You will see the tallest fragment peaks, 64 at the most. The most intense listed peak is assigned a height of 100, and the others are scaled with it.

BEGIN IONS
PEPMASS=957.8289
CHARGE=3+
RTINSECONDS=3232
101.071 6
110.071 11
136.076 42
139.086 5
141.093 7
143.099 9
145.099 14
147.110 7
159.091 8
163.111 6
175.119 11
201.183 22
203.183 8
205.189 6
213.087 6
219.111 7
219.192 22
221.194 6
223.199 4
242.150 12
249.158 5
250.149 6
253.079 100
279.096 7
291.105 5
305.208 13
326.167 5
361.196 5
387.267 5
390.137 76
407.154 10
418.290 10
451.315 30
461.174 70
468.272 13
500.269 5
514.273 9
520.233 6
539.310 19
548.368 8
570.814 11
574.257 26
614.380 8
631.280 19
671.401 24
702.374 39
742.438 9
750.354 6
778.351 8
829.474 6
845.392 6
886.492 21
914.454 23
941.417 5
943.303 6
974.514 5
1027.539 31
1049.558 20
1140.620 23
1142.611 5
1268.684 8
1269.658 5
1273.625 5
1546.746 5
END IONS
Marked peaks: y1 = 451.315, y2 = 614.380, y3 = 671.401, y4 = 742.438, y5 = 829.474, y6 = 886.492, y7 = 1049.558, b1 = 468.272, b2 = 539.310, b3 = 702.374, b5 = 914.454, b6 = 1027.539, b7 = 1140.620, b8 = 1268.684, int QYD = 407.154, imm(Q) = 101.071, imm(Y) = 136.076
Peptide call: (itraq8)-YAYPDILQYDYIYGSAGYK(itraq8) (99%)
PTMs: an iTRAQ 8-plex tag on the N-terminus and an iTRAQ 8-plex tag on K19; Matched intensity: 35%; Bond coverage: 14 of 18; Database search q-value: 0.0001; Protein: Laminin subunit alpha (C7M84_002668, A0A423TQC0); Protein's organism: Penaeus vannamei; Measured neutral mass: 2870.465 Da; Peptide ends: one end was not made by the enzyme

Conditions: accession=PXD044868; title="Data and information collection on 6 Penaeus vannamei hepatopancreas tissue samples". Origin (species): Penaeus vannamei. The sample: material: hepatopancreas; treatment: white spot syndrome virus infection; time: 12 h post infection. enzyme=trypsin. Acquisition instrument: Q Exactive HF.